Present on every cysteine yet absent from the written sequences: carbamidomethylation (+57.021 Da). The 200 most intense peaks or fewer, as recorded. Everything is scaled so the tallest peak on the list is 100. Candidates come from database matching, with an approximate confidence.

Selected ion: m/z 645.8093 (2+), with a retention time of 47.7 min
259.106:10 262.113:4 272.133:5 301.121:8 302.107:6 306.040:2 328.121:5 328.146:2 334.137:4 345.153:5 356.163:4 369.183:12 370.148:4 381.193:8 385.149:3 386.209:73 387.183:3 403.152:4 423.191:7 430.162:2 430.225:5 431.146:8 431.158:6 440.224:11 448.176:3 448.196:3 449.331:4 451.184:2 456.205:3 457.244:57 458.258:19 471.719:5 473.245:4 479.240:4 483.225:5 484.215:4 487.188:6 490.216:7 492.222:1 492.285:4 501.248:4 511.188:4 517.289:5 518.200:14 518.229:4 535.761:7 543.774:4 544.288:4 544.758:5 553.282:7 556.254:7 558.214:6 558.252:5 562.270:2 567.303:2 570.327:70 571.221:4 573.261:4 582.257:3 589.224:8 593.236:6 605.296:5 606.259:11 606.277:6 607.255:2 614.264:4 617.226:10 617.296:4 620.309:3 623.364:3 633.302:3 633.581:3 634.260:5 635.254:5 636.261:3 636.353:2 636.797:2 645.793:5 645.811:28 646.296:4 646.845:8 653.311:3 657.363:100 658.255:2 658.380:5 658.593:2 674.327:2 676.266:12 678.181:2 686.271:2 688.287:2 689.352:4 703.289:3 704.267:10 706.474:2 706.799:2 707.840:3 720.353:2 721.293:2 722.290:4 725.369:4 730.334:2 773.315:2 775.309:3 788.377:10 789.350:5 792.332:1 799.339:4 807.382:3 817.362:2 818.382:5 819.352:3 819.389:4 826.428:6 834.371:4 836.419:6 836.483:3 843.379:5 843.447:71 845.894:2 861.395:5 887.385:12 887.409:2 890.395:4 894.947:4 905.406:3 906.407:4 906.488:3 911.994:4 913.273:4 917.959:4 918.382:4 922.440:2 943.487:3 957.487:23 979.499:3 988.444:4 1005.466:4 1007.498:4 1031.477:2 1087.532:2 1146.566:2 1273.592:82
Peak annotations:
386.209  y3 +PNR
457.244  y4 +A
570.327  y5 +L
657.363  y6 +S
843.447  y7 +W
957.487  y8 +N
479.240  y8^2
617.296  y10^2 +EF
334.137  b3 +GEF
448.176  b4 +N
634.260  b5 +W
721.293  b6 +S
834.371  b7 +L
905.406  b8 +A
272.133  y2-17
369.183  y3-17
440.224  y4-17
826.428  y7-17
1087.532  y9-17
543.774  y9-18^2
430.162  b4-18
431.158  b4-17
617.226  b5-17
703.289  b6-18
704.267  b6-17
887.385  b8-18
606.259  a5
636.797  precursor-18^2
645.811  precursor^2
448.196  int. FNW
906.407  b8 M+1
Putative peptide: GEFNWSLAPNR (0.99)
Mods: none
Precursor error: -8.7 ppm
Matched intensity: 50%
Order not shown by the fragments: E2-F3, P9-R11

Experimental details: Protein cleavage by trypsin.